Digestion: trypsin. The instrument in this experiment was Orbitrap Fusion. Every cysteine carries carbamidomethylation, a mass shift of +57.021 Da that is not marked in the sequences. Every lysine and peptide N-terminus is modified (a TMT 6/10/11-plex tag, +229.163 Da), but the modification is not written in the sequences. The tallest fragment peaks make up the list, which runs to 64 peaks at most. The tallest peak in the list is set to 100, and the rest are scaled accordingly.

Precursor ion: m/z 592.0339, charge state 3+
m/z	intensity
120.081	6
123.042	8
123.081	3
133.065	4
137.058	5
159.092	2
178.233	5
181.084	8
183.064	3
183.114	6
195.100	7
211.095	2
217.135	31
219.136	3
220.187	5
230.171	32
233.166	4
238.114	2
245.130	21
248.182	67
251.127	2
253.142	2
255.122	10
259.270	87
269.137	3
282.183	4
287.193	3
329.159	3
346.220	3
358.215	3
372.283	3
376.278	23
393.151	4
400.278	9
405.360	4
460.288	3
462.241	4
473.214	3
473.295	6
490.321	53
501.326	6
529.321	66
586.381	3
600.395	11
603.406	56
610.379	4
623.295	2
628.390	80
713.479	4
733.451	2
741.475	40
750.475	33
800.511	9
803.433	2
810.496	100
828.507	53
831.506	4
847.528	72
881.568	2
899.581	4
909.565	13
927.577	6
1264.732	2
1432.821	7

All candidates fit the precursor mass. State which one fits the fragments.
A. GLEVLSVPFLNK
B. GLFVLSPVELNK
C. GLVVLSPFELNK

A, that is, GLEVLSVPFLNK.

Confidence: 0.99
Ion assignments: 120.08 F immonium | 217.14 int. PF-CO | 230.17 intact tag | 245.13 int. PF | 287.19 b1 | 358.22 int. PFL | 372.28 a2 | 376.28 y1 | 400.28 b2 | 473.30 y2-NH3 | 490.32 y2 | 501.33 a3 | 529.32 b3 | 586.38 y3-NH3 | 600.40 a4 | 603.41 y3 | 610.38 b4-H2O | 628.39 b4 | 713.48 a5 | 733.45 y4-NH3 | 741.48 b5 | 750.48 y4 | 800.51 a6 | 810.50 b6-H2O | 828.51 b6 | 847.53 y5 | 899.58 a7 | 909.57 b7-H2O | 927.58 b7